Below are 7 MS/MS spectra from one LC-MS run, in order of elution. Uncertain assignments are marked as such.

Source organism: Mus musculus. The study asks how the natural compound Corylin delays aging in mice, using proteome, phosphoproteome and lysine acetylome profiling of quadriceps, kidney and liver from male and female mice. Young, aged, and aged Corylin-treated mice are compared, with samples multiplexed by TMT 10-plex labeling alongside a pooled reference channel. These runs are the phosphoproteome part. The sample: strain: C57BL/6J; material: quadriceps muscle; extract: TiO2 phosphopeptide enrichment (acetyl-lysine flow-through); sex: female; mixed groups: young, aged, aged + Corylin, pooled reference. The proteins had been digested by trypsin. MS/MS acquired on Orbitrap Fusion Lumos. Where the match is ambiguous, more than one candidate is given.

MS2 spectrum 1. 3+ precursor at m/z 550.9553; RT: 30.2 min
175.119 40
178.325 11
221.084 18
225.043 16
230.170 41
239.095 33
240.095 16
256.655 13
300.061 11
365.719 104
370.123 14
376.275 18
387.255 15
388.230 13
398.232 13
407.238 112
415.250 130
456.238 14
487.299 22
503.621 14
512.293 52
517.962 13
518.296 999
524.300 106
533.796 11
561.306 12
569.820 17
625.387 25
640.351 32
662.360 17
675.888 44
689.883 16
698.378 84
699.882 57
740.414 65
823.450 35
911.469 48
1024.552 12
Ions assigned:
ion	m/z
y1	175.119
cleaved tag	230.170
y6²⁺	365.719
a3	387.255
y3	388.230
y7-H3PO4²⁺	407.238
b3	415.250
y4	487.299
precursor-H3PO4³⁺	518.296
b9-H3PO4²⁺	533.796
y10-H3PO4²⁺	569.820
b5	625.387
b11-H3PO4²⁺	640.351
b12-H3PO4²⁺	689.883
b6	740.414
b7-H3PO4	823.450
Assignment: [TMT6plex]-GGAPLDT[Phospho]SRVNVR (80%); alternatively [TMT6plex]-GGAPLDTS[Phospho]RVNVR (15%)
The doubt is over which residue is modified.

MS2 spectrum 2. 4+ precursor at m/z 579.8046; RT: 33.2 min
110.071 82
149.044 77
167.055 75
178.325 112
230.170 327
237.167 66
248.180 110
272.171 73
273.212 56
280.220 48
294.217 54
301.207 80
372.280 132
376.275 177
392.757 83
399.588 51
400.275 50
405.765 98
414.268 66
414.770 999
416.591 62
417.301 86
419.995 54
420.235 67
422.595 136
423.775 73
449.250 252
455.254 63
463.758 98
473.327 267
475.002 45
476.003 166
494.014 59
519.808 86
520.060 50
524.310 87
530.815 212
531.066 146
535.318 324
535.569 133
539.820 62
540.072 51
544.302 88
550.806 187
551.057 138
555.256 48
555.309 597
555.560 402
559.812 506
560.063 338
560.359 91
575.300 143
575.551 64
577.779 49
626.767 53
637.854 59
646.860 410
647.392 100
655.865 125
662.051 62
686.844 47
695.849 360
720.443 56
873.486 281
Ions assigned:
ion	m/z
cleaved tag	230.170
y2²⁺	237.167
y3-NH3²⁺	272.171
b1²⁺	294.217
y1	376.275
b4-H3PO4²⁺	414.770
b4²⁺	463.758
y2	473.327
precursor-H3PO4⁴⁺	555.309
precursor-H3PO4⁴⁺ isotope	555.560
y3	560.359
precursor-H2O⁴⁺	575.300
precursor-NH3⁴⁺	575.551
y10-H3PO4²⁺	646.860
y4	647.392
y10-H2O²⁺	686.844
y10²⁺	695.849
y6	873.486
Assignment: [TMT6plex]-K[TMT6plex]GTT[Phospho]PPRS[Phospho]PESSPK[TMT6plex] (95%)

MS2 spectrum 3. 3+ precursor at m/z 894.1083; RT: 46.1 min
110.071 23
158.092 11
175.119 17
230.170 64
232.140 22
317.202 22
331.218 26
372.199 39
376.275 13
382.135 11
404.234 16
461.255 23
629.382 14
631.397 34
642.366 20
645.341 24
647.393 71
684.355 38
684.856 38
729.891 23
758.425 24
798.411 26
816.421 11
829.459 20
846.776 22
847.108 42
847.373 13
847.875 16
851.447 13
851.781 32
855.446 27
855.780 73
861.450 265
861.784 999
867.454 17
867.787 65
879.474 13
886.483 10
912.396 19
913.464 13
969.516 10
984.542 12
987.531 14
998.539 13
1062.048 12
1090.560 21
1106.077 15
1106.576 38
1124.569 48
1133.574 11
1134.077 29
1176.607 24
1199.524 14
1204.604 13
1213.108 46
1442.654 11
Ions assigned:
ion	m/z
y1-NH3	158.092
y1	175.119
cleaved tag	230.170
y2	232.140
b1	317.202
y4-H2O	372.199
b2	404.234
b3	461.255
b5	645.341
y13-H3PO4²⁺	684.355
y13-H3PO4²⁺ isotope	684.856
b13²⁺	729.891
b6	758.425
y8-H2O	798.411
y8	816.421
b7	829.459
precursor-H3PO4³⁺	861.450
b8	886.483
b9-H2O	969.516
b9	987.531
y11-H3PO4	1124.569
y23-H3PO4²⁺	1133.574
Assignment: [TMT6plex]-SSGPSLAGTVESRPQT[Phospho]PLSEASGR (60%); alternatively [TMT6plex]-SSGPSLAGTVESRPQTPLSEAS[Phospho]GR (30%)
The doubt is over which residue is modified.

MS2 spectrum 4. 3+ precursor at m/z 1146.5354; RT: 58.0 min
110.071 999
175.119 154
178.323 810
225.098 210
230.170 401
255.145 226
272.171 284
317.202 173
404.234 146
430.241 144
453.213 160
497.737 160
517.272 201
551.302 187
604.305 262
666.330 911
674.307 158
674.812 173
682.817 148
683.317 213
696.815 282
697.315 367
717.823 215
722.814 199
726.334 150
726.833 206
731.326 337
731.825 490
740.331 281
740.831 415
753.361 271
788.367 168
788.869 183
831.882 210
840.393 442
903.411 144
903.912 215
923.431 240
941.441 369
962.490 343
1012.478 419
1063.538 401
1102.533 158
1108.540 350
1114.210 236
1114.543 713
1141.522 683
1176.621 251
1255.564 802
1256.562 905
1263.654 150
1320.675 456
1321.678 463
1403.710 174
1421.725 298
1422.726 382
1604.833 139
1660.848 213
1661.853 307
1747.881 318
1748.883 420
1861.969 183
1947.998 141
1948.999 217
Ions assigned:
ion	m/z
Imm-H	110.071
y1	175.119
cleaved tag	230.170
y2-NH3	255.145
y2	272.171
b1	317.202
b2	404.234
y4	430.241
y5	517.272
b3	551.302
y6	604.305
b4	666.330
b11²⁺	696.815
b11²⁺ isotope	697.315
b12-H3PO4²⁺	731.326
b12-H3PO4²⁺ isotope	731.825
b5	753.361
b6	840.393
b16-H3PO4²⁺	903.411
b16-H3PO4²⁺ isotope	903.912
b7-H2O	923.431
b7	941.441
y10	962.490
b8	1012.478
y11	1063.538
b9	1141.522
y12	1176.621
b10	1255.564
b10 isotope	1256.562
y13	1263.654
y14	1320.675
y14 isotope	1321.678
y15-H2O	1403.710
y15	1421.725
y15 isotope	1422.726
y18-H2O	1660.848
y18-H2O isotope	1661.853
y19-H2O	1747.881
y19-H2O isotope	1748.883
y21-H3PO4	1947.998
y21-H3PO4 isotope	1948.999
Assignment: [TMT6plex]-SSFDSSTAENHS[Phospho]LSGSLTGSLTGSTLSSASPR (55%); alternatively [TMT6plex]-SSFDSSTAENHSLSGS[Phospho]LTGSLTGSTLSSASPR (35%); alternatively [TMT6plex]-SSFDSSTAENHSLS[Phospho]GSLTGSLTGSTLSSASPR (5%)
The doubt is over which residue is modified.

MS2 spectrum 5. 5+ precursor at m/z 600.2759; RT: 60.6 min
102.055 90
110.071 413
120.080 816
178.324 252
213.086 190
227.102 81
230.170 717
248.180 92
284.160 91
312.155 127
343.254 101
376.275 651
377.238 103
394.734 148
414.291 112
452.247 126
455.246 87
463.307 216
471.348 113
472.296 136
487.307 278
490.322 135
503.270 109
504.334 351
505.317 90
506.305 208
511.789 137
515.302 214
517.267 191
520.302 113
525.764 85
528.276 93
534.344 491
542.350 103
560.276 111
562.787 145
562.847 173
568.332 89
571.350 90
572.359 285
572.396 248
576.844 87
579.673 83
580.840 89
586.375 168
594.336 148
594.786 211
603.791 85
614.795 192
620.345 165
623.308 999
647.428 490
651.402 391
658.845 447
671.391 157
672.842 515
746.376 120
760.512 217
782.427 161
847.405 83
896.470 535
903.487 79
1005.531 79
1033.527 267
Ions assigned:
ion	m/z
Imm-E	102.055
Imm-H	110.071
Imm-F	120.080
int. PD	213.086
cleaved tag	230.170
int. PDV	312.155
y1	376.275
b1	377.238
y4²⁺	394.734
y5²⁺	452.247
y2-NH3	487.307
b2	490.322
y2	504.334
b6²⁺	517.267
y6²⁺	525.764
y7-H3PO4²⁺	560.276
y8-H3PO4²⁺	603.791
b8-NH3²⁺	614.795
b8²⁺	623.308
y3	651.402
b9²⁺	672.842
b10²⁺	746.376
b4	782.427
b12²⁺	847.405
b5	896.470
y5	903.487
a6	1005.531
b6	1033.527
Assignment: [TMT6plex]-FIYENHPDVFSDSS[Phospho]M[Oxidation]DHFQK[TMT6plex] (85%); alternatively [TMT6plex]-FIYENHPDVFSDS[Phospho]SM[Oxidation]DHFQK[TMT6plex] (15%)
The doubt is over which residue is modified.

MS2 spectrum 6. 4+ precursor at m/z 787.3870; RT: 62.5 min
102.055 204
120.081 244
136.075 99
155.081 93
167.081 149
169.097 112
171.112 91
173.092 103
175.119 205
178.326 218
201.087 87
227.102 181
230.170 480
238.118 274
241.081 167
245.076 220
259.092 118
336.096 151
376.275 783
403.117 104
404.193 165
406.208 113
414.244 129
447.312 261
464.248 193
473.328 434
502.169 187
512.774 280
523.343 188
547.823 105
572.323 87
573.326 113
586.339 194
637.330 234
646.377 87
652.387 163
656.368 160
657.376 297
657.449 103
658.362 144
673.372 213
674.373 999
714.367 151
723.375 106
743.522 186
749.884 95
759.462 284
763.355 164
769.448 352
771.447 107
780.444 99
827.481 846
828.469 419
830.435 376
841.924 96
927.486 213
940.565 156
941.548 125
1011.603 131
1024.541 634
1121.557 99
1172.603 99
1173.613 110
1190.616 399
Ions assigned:
ion	m/z
Imm-E	102.055
y1	175.119
cleaved tag	230.170
int. PGT[Phospho]	336.096
y9²⁺	464.248
y10²⁺	512.774
b3	586.339
b4	657.376
y15-H3PO4²⁺	763.355
b6	827.481
y8	830.435
y9	927.486
b7	940.565
b8	1011.603
y10	1024.541
y12-H3PO4	1190.616
Assignment: [TMT6plex]-QVEALGLATGVSPAPGT[Phospho]PS[Phospho]PPPAATVTDR (35%); alternatively [TMT6plex]-QVEALGLAT[Phospho]GVSPAPGTPS[Phospho]PPPAATVTDR (25%); alternatively [TMT6plex]-QVEALGLATGVS[Phospho]PAPGTPS[Phospho]PPPAATVTDR (25%); alternatively another sequence or form (15%)
The doubt is over which residue is modified.

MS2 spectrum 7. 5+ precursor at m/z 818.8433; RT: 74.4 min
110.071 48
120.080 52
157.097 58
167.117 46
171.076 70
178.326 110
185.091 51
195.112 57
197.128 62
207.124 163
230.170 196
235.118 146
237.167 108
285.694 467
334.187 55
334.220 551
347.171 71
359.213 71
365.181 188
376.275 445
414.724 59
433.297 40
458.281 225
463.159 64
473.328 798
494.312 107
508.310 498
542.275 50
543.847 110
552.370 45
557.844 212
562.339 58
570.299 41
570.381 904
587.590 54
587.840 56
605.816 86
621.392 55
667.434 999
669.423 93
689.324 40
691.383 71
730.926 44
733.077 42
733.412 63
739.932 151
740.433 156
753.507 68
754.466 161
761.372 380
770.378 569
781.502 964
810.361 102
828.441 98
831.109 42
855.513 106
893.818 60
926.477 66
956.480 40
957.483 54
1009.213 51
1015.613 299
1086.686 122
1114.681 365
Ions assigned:
ion	m/z
Imm-H	110.071
int. SP-CO	157.097
int. PP-CO	167.117
int. SP	185.091
int. PP	195.112
int. VP	197.128
int. PH-CO	207.124
cleaved tag	230.170
int. PH	235.118
y2²⁺	237.167
y3²⁺	285.694
int. PHV	334.187
y4²⁺	334.220
b1	359.213
y1	376.275
b2	458.281
int. PPTS[Phospho]	463.159
y2	473.328
b7²⁺	508.310
y3-H2O	552.370
b8²⁺	557.844
y3	570.381
y4	667.434
b12-H3PO4²⁺	739.932
b12-H3PO4²⁺ isotope	740.433
a5	753.507
y5	754.466
b5	781.502
b13-H2O²⁺	828.441
b18³⁺	831.109
y6	855.513
b7	1015.613
a8	1086.686
b8	1114.681
Assignment: [TMT6plex]-EVPLLPHVPPTS[Phospho]PPK[TMT6plex]S[Phospho]PVSDTLSGALTSPPPK[TMT6plex] (45%); alternatively [TMT6plex]-EVPLLPHVPPTS[Phospho]PPK[TMT6plex]SPVSDTLS[Phospho]GALTSPPPK[TMT6plex] (15%); alternatively [TMT6plex]-EVPLLPHVPPTS[Phospho]PPK[TMT6plex]SPVS[Phospho]DTLSGALTSPPPK[TMT6plex] (10%); alternatively [TMT6plex]-EVPLLPHVPPTS[Phospho]PPK[TMT6plex]SPVSDT[Phospho]LSGALTSPPPK[TMT6plex] (5%); alternatively another sequence or form (25%)
The doubt is over which residue is modified.